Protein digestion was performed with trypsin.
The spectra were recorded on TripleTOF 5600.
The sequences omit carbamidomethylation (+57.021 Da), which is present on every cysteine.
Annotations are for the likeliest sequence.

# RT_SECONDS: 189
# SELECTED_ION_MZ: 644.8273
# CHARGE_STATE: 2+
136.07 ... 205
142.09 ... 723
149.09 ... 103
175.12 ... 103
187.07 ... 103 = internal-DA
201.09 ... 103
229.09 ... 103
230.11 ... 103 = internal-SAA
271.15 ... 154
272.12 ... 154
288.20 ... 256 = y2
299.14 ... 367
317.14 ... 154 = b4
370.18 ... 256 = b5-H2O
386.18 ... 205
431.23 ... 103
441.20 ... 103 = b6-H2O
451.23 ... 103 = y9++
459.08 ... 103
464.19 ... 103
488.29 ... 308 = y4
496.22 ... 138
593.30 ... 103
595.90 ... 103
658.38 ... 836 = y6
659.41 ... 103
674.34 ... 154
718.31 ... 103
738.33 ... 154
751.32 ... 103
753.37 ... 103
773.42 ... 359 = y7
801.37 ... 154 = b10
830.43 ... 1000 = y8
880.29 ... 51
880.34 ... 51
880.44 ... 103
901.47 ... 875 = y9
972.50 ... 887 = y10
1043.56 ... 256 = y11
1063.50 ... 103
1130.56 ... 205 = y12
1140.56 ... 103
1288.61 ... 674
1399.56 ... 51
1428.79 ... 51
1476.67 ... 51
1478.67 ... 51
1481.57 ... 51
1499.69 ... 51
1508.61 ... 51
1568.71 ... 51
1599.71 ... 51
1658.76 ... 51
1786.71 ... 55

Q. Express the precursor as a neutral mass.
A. 1287.640 Da, the result of (m/z minus 1.00728) times 2.

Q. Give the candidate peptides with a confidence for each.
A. ASSAAAGDAVAELR
Match probability: 0.99

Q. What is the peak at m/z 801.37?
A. Peak m/z 801.37 -> b10: the first 10 residues (ASSAAAGDAV), charge 1+.